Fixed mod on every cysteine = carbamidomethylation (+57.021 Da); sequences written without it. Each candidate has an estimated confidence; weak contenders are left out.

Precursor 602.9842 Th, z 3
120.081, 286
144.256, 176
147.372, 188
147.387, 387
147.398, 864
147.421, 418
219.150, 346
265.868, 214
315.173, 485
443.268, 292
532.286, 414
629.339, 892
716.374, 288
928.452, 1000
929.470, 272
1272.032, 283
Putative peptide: FVLTVFATPDSPGASAAR
Match confidence: low, 60%
Other possibilities: n/a
Neutral mass: 1805.931 Da
Fragment ions: 120.081 (immonium F), 219.150 (a_2), 315.173 (y_7++), 443.268 (b_4-H2O), 532.286 (y_6), 629.339 (y_7), 716.374 (y_8), 928.452 (y_10)

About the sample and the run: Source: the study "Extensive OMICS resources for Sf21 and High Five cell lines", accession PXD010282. Organisms in this study: Spodoptera frugiperda and Trichoplusia ni. Proteolysis was carried out with trypsin. Fragment peaks have been charge-reduced to 1+ wherever their charge could be determined.